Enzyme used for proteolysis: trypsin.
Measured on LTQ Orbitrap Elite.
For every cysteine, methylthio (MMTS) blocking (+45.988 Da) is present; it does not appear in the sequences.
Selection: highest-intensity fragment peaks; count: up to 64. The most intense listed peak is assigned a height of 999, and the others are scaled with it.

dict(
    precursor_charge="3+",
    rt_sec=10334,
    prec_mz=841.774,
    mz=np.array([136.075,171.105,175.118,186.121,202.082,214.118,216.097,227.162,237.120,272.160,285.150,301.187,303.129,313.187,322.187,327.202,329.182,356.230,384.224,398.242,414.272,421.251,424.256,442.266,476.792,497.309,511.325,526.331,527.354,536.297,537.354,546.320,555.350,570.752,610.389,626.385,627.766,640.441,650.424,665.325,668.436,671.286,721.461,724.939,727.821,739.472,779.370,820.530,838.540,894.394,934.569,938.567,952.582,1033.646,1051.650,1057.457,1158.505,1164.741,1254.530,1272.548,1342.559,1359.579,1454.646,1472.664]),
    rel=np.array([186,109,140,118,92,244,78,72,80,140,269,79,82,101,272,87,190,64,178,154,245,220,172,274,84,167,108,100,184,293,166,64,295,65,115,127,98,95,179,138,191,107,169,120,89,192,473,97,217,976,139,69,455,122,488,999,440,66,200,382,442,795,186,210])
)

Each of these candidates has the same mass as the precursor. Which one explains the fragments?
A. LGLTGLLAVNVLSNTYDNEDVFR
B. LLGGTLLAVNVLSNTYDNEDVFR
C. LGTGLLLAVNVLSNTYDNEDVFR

Selected: C, LGTGLLLAVNVLSNTYDNEDVFR. How many b and y ions match? 19 for A, 19 for B and 21 for C.

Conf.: confident
What each peak is: 136.075 immonium Y; 175.118 y1+; 202.082 internal-SN; 214.118 internal-VN; 216.097 internal-NT; 272.160 b3+; 301.187 a4+; 303.129 internal-SNT; 313.187 internal-VNV; 322.187 y2+; 327.202 internal-NVL; 329.182 b4+; 384.224 internal-AVNV; 398.242 internal-LAVN; 414.272 a5+; 421.251 y3+; 424.256 b5-H2O+; 442.266 b5+; 527.354 a6+; 555.350 b6+; 570.752 y9-H2O++; 627.766 y10-H2O++; 640.441 a7+; 650.424 b7-H2O+; 665.325 y5+; 668.436 b7+; 671.286 y11-H2O++; 721.461 b8-H2O+; 739.472 b8+; 779.370 y6+; 820.530 b9-H2O+; 838.540 b9+; 894.394 y7+; 934.569 b10-H2O+; 952.582 b10+; 1033.646 b11-H2O+; 1051.650 b11+; 1057.457 y8+; 1158.505 y9+; 1164.741 b12+; 1254.530 y10-H2O+; 1272.548 y10+; 1342.559 y11-NH3+; 1359.579 y11+; 1454.646 y12-H2O+; 1472.664 y12+